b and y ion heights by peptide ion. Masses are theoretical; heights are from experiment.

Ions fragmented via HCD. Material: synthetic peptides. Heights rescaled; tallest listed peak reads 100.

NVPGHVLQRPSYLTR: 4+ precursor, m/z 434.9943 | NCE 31
BEGIN PEAKS
{175.12, 11} = y1+
{214.12, 10} = b2+
{276.17, 4} = y2+
{368.70, 2} = y6++
{389.25, 4} = y3+
{446.75, 3} = y7++
{457.26, 61} = y11+++
{476.27, 38} = y12+++
{508.62, 100} = y13+++
{510.78, 22} = y8++
{552.31, 2} = y4+
{567.32, 73} = y9++
{604.32, 1} = b6+
{616.86, 89} = y10++
{685.39, 21} = y11++
{713.90, 47} = y12++
{736.40, 12} = y6+
{762.43, 2} = y13++
END PEAKS

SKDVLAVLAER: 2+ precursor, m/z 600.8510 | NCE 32
BEGIN PEAKS
{175.12, 12} = y1+
{216.13, 38} = b2+
{304.16, 3} = y2+
{331.16, 37} = b3+
{375.20, 11} = y3+
{430.23, 21} = b4+
{488.28, 20} = y4+
{543.31, 9} = b5+
{557.33, 8} = y10++
{587.35, 34} = y5+
{614.35, 6} = b6+
{658.39, 89} = y6+
{713.42, 4} = b7+
{771.47, 91} = y7+
{826.50, 2} = b8+
{870.54, 39} = y8+
{985.57, 100} = y9+
END PEAKS

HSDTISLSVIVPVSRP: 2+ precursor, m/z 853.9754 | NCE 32
BEGIN PEAKS
{225.10, 58} = b2+
{340.13, 25} = b3+
{441.17, 20} = b4+
{554.26, 24} = b5+
{555.32, 65} = y5+
{641.29, 15} = b6+
{654.39, 27} = y6+
{754.37, 9} = b7+
{767.48, 29} = y7+
{841.41, 7} = b8+
{866.55, 22} = y8+
{940.47, 7} = b9+
{953.58, 64} = y9+
{1053.56, 16} = b10+
{1066.66, 29} = y10+
{1152.63, 20} = b11+
{1153.69, 100} = y11+
{1266.78, 18} = y12+
{1367.83, 20} = y13+
{1482.85, 27} = y14+
{1569.88, 20} = y15+
END PEAKS